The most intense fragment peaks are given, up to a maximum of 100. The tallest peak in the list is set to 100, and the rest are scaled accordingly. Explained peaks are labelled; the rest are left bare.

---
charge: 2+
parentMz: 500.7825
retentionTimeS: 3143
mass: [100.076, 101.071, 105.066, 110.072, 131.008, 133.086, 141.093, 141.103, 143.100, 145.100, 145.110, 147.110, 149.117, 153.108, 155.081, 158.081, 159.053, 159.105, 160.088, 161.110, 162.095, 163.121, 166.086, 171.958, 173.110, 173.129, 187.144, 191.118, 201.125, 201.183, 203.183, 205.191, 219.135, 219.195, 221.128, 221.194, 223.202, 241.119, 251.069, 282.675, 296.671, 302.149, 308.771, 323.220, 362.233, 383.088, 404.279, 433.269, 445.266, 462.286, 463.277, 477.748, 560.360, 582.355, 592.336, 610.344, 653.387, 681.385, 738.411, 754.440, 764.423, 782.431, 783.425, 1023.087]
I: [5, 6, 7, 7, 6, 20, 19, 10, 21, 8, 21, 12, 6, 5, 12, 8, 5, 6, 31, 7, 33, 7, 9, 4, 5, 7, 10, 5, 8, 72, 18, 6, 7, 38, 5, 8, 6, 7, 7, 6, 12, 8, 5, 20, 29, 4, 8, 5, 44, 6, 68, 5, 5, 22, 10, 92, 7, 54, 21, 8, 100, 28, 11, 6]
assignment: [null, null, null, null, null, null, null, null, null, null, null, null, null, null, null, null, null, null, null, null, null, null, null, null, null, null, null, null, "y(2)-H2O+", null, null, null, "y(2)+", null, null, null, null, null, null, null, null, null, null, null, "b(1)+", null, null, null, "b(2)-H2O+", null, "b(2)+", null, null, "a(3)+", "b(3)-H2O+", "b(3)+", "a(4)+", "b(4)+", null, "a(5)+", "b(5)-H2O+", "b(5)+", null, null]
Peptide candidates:
1. [+304.2054]-GTFATLS [90%]
Formula: C38[13C]7H73N10[15N]O14
Theoretical neutral mass: 999.5544 Da
Bond coverage: 5 of 6
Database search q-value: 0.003
Species: Homo sapiens
Neutral mass: 999.550 Da
Specificity: one end was not made by the enzyme
Order not fixed by the main ion series: L6-S7

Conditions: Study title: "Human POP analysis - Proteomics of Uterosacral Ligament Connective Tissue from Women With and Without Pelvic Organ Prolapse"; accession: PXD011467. Sample: Homo sapiens. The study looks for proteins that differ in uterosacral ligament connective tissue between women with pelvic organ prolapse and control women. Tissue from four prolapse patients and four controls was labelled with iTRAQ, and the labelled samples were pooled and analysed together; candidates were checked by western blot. Conditions of this sample: material: uterosacral ligament connective tissue. The protease here was trypsin. Instrument of acquisition: Q Exactive.